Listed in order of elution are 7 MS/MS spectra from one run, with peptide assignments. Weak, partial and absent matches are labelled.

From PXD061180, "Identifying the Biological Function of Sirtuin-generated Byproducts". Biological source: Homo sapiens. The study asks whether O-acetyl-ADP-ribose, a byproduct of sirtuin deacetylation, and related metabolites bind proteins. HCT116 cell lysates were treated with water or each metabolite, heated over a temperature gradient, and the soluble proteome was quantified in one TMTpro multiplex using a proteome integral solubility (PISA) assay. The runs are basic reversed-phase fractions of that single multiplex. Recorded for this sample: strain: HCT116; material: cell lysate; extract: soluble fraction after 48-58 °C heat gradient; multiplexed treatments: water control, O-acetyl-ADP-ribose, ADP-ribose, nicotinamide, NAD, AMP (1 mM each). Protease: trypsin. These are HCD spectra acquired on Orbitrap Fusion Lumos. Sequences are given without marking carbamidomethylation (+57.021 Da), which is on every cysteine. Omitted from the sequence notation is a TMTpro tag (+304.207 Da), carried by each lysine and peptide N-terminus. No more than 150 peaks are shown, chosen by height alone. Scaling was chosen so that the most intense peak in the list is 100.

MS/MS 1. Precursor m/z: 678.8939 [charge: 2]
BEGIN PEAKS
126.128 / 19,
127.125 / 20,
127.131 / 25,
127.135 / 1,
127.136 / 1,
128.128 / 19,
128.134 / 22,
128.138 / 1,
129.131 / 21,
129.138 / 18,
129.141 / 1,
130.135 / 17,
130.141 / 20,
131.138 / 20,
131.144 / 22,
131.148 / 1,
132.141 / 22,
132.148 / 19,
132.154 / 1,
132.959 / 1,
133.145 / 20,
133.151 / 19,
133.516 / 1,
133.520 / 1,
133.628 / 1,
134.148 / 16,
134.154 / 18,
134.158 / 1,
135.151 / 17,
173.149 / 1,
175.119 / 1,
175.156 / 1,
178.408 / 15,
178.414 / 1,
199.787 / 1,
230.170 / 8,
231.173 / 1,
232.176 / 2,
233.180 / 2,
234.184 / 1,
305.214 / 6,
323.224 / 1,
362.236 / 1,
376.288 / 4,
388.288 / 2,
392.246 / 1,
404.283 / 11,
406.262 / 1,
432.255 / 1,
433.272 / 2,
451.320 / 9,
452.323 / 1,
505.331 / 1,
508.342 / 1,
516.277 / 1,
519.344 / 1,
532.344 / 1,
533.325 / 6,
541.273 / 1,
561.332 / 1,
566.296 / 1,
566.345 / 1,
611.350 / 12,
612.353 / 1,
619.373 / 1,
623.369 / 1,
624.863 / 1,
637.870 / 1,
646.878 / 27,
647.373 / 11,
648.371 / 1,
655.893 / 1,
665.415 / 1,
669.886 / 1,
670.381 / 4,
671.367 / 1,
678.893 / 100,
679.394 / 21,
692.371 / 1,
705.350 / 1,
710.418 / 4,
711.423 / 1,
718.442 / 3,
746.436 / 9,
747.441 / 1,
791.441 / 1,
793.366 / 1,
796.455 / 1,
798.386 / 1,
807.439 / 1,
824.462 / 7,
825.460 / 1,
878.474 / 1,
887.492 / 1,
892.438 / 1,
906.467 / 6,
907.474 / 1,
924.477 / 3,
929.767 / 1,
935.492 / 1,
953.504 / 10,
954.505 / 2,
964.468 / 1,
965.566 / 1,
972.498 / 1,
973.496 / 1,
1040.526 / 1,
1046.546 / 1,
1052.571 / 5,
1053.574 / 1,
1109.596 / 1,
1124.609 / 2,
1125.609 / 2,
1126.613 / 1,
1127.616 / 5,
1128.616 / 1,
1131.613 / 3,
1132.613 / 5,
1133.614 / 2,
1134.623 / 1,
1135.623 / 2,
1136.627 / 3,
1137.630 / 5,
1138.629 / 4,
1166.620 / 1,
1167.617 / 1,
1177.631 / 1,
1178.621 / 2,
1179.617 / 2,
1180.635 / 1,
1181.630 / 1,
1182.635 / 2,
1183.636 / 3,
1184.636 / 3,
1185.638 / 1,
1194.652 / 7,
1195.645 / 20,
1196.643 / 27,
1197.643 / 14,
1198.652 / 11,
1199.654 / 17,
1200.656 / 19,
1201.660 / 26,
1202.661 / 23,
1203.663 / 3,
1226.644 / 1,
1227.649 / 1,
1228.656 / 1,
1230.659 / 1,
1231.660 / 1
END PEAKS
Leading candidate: GAQMVDK
Est. probability: 0.55
Not ruled out: another sequence or form - 0.45
Precursor neutral mass: 1355.773 Da
Fragment annotation: {"451.32": "y1", "566.35": "y2", "665.42": "y3", "796.46": "y4", "362.24": "b1", "433.27": "b2", "561.33": "b3", "692.37": "b4", "791.44": "b5", "906.47": "b6", "878.47": "a6", "669.89": "precursor-18^2", "670.38": "precursor-17^2", "678.89": "precursor^2", "305.21": "cleaved tag", "126.13": "tag reporter", "127.13": "tag reporter", "127.13": "tag reporter", "127.14": "tag reporter", "127.14": "tag reporter", "128.13": "tag reporter", "128.13": "tag reporter", "128.14": "tag reporter", "129.13": "tag reporter", "129.14": "tag reporter", "129.14": "tag reporter", "130.14": "tag reporter", "130.14": "tag reporter", "131.14": "tag reporter", "131.14": "tag reporter", "131.15": "tag reporter", "132.14": "tag reporter", "132.15": "tag reporter", "132.15": "tag reporter", "133.15": "tag reporter", "133.15": "tag reporter", "134.15": "tag reporter", "134.15": "tag reporter", "134.16": "tag reporter", "135.15": "tag reporter", "452.32": "y1 iso1", "679.39": "precursor^2 iso1", "907.47": "b6 iso1"}

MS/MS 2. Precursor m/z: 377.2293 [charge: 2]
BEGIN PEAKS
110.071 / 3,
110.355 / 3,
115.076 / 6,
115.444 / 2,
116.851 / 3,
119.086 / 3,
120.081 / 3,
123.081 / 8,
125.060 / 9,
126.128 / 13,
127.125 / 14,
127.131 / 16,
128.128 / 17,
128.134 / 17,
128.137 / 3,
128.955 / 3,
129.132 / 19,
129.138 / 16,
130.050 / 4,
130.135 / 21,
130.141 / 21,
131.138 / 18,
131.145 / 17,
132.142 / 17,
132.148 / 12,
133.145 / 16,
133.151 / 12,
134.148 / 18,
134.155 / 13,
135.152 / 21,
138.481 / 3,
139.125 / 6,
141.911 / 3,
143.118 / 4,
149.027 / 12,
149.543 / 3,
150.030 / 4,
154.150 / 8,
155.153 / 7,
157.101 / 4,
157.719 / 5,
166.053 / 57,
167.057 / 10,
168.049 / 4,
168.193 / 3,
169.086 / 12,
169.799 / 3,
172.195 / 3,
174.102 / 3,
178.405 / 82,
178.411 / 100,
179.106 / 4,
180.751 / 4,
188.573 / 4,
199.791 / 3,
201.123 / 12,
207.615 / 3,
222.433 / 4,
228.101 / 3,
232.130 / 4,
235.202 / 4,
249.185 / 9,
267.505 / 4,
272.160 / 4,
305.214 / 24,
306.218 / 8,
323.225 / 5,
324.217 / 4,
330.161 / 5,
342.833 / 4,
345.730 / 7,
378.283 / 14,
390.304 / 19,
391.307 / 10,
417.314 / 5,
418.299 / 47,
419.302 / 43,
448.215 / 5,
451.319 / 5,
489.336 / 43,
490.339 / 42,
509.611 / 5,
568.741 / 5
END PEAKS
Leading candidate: no peptide assigned
Precursor neutral mass: 752.444 Da

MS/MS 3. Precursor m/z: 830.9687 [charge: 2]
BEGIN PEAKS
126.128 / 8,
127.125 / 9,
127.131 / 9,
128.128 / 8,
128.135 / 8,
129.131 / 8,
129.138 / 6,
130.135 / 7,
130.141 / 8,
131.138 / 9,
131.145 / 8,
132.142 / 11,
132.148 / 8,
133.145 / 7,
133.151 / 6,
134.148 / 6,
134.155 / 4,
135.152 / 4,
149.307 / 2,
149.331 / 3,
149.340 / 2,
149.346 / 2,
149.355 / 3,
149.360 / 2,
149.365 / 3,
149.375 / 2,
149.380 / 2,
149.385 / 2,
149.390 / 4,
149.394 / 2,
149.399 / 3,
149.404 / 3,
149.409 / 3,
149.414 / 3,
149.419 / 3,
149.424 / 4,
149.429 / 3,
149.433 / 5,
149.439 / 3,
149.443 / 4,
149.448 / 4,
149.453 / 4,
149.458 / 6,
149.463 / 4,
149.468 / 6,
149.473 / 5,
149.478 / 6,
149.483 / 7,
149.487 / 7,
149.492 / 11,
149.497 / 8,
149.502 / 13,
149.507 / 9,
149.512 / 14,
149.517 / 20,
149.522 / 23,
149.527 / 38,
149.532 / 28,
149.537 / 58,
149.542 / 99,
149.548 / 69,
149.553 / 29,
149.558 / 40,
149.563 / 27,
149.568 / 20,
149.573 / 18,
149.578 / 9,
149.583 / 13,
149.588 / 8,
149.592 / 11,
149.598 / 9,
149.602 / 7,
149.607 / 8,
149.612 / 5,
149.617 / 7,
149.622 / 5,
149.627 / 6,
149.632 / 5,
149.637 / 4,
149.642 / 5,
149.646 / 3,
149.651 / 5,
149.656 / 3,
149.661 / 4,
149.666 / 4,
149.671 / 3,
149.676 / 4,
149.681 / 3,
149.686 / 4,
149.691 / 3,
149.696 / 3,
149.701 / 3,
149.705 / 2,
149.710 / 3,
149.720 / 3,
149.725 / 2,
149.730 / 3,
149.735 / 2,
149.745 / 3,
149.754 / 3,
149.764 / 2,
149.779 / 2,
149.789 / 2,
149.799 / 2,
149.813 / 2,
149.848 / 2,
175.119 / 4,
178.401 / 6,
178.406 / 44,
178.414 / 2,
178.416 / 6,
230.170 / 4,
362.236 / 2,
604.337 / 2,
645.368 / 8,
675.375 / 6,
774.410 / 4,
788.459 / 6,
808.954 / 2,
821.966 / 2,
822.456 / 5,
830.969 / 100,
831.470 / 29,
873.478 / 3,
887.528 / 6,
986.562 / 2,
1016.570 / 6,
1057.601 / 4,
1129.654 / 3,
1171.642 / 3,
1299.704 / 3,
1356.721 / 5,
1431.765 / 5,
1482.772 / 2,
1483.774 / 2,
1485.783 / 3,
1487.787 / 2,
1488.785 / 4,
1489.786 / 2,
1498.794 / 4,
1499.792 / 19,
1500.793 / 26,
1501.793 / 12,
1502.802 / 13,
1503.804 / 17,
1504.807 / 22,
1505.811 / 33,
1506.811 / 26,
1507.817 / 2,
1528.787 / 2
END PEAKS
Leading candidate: unidentified
Precursor neutral mass: 1659.923 Da

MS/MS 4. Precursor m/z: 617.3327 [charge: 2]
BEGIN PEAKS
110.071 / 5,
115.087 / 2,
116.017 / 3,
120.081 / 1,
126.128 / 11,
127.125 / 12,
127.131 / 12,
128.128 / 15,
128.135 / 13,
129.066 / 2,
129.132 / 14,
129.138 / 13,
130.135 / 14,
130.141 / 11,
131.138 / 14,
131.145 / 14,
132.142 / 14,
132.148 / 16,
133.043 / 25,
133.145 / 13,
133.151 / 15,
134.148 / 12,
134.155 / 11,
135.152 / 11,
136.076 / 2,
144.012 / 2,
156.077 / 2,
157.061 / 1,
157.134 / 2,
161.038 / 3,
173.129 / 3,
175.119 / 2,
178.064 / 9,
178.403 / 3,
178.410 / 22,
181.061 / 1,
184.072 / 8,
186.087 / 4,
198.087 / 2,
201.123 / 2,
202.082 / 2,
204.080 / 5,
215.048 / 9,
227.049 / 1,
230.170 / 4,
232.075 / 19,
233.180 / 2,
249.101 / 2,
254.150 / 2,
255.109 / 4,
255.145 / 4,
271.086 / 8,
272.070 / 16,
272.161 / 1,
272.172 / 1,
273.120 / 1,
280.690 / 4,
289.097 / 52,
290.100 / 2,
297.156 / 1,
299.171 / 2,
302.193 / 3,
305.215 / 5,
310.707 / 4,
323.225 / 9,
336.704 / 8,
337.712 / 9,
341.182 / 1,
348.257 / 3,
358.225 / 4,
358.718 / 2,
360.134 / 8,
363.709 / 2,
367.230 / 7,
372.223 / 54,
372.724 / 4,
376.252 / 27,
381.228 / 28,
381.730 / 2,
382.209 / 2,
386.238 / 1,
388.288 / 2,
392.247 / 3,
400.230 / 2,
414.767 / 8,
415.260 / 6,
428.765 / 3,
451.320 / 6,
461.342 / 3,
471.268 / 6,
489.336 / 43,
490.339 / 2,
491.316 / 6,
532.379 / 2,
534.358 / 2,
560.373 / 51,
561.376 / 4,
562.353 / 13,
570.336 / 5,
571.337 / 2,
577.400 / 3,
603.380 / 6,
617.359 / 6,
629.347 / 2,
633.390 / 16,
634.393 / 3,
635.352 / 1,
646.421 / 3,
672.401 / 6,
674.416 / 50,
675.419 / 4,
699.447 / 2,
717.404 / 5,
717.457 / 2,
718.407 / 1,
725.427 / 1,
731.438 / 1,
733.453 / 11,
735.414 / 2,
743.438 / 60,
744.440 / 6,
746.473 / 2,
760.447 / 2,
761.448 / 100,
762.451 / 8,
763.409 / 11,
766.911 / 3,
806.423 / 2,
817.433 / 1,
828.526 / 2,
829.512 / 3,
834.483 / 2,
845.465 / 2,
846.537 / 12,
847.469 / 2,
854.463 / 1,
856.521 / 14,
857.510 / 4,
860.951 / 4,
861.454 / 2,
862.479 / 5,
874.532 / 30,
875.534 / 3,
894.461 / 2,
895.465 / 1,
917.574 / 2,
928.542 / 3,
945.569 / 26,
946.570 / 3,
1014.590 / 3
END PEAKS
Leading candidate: none found
Precursor neutral mass: 1232.651 Da

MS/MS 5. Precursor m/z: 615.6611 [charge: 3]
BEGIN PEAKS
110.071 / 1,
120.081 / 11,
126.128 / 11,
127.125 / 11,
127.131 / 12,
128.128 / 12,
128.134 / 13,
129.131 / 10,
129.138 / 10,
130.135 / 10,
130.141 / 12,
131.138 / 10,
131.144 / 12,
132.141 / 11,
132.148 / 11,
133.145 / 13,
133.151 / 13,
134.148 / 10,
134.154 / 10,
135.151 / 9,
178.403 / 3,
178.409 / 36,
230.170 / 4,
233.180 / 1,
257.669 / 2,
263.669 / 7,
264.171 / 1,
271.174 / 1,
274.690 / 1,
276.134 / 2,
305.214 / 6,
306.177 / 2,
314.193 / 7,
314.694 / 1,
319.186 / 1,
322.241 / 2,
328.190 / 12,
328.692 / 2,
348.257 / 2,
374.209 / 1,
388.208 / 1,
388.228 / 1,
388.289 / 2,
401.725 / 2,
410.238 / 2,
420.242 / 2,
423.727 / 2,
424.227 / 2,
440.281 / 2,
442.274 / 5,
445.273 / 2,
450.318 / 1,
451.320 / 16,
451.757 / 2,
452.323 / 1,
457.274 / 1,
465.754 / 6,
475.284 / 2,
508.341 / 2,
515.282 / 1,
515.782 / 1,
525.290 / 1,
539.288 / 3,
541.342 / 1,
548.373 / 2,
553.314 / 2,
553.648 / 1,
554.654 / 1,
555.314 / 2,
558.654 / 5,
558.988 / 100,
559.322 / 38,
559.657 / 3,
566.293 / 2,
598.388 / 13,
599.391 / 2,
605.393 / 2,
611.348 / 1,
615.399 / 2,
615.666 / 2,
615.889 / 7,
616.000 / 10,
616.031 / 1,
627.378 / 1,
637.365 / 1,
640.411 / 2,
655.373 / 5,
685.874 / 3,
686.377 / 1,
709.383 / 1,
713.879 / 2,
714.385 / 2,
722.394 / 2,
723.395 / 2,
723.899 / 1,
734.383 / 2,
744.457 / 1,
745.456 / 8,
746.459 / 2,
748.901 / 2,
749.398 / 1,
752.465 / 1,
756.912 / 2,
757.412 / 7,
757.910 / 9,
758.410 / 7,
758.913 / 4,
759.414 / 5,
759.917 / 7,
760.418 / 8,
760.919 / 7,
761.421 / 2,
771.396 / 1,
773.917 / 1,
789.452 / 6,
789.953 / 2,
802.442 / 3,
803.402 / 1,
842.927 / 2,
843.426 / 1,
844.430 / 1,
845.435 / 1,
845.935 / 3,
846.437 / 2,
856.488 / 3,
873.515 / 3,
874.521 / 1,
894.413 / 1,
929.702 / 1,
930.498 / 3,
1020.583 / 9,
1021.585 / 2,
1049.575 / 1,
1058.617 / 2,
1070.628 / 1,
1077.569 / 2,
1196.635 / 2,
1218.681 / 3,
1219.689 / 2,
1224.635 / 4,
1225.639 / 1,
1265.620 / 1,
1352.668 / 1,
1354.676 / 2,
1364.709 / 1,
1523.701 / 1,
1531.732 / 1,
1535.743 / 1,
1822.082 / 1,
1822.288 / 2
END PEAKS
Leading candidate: unassigned
Precursor neutral mass: 1843.961 Da

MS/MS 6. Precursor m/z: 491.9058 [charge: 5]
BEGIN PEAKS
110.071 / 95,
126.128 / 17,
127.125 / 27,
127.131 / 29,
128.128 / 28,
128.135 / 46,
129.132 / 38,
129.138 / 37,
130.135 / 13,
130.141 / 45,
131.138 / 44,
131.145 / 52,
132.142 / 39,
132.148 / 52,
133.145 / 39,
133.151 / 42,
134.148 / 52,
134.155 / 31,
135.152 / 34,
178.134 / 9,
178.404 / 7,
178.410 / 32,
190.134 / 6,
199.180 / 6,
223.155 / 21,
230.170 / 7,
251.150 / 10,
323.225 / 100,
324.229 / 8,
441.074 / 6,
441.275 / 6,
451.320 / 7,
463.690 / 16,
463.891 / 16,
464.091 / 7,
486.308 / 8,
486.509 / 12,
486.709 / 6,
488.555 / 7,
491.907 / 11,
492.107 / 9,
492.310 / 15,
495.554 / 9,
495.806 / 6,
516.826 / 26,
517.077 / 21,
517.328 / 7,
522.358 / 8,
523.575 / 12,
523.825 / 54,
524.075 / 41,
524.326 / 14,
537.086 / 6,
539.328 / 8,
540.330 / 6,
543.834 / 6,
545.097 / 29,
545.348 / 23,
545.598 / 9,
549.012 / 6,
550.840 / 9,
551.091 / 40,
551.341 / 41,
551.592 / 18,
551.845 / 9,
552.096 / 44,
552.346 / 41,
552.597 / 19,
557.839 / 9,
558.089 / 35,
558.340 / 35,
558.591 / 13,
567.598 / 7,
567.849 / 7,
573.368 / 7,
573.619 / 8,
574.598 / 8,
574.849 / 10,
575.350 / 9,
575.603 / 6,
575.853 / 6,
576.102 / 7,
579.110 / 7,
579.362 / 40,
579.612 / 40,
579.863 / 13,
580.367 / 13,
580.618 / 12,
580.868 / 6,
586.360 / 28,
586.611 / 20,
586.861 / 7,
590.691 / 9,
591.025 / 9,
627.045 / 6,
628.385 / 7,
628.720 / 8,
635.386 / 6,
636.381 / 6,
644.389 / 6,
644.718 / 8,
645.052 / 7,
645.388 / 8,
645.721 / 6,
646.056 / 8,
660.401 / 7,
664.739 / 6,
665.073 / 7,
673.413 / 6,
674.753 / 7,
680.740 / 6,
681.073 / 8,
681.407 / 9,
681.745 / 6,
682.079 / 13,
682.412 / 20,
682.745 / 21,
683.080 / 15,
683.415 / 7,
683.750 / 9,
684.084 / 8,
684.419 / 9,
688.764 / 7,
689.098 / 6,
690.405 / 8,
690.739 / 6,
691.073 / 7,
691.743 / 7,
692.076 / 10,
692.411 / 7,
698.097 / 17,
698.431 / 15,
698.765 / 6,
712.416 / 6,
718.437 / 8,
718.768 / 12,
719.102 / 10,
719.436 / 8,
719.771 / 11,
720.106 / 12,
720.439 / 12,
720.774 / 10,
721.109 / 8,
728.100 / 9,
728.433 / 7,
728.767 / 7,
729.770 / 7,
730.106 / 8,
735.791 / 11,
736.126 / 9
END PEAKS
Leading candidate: no reliable match
Precursor neutral mass: 2454.493 Da

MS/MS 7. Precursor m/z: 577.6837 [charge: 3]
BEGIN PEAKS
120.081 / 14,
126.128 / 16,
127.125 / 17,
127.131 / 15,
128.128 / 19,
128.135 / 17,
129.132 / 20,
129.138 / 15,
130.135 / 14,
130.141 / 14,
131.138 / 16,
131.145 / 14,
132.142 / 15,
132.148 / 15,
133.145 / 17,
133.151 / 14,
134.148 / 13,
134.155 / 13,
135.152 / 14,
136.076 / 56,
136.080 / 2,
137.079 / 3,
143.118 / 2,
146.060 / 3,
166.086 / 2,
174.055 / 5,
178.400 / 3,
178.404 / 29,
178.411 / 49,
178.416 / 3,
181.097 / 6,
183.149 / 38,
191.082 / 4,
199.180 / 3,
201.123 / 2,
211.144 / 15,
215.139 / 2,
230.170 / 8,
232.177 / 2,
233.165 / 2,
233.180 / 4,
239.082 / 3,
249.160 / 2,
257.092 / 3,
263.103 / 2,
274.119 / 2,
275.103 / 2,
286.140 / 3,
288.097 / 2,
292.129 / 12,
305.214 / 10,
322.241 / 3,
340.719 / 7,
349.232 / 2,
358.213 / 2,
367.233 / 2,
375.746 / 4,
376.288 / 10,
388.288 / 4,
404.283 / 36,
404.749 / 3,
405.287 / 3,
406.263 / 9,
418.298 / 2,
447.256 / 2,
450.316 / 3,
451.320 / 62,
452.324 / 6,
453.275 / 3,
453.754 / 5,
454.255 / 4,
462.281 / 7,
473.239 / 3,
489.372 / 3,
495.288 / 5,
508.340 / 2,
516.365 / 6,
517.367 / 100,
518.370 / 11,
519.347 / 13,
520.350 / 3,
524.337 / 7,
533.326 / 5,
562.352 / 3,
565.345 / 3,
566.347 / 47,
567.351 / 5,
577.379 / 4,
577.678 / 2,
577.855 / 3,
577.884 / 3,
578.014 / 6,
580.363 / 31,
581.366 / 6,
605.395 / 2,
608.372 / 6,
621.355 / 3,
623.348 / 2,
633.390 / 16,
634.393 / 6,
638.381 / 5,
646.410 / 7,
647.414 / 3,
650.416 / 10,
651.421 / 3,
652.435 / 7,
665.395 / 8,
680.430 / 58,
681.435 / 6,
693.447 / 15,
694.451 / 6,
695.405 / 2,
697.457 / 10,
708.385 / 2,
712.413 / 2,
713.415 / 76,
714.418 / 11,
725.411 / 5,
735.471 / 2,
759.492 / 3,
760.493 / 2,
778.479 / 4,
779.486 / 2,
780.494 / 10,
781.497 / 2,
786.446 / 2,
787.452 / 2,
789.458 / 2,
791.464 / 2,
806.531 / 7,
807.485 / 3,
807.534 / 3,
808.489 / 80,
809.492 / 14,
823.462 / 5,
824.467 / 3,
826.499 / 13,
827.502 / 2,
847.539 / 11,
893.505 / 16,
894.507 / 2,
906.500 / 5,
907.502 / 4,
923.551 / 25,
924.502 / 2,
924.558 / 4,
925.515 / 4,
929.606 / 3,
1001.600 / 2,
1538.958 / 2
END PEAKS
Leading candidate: none found
Precursor neutral mass: 1730.029 Da